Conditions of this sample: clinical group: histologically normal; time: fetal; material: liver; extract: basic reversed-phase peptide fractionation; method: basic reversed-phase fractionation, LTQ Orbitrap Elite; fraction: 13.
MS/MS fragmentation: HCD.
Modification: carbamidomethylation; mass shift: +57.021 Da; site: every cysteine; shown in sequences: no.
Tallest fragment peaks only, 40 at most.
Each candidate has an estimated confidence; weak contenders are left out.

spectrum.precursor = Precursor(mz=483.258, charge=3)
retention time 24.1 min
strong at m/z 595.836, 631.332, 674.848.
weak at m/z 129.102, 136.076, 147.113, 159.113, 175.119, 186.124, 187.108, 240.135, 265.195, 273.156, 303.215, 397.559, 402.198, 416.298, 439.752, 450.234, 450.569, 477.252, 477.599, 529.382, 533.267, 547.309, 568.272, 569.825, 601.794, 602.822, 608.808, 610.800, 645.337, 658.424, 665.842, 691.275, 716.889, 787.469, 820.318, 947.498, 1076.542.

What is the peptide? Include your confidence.
VSGKECEEIIRK
Chance of being right: 0.99

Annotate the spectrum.
129.102 y1-H2O
147.113 y1
159.113 a2
186.124 internal-GK
187.108 b2
265.195 y4^2
273.156 internal-SGK
303.215 y2
402.198 internal-SGKE
416.298 y3
450.234 y11^3
450.569 y11^3 M+1
477.252 p-H2O^3
529.382 y4
602.822 y9^2
631.332 y10^2
658.424 y5
665.842 y11-H2O^2
674.848 y11^2
787.469 y6
947.498 y7
1076.542 y8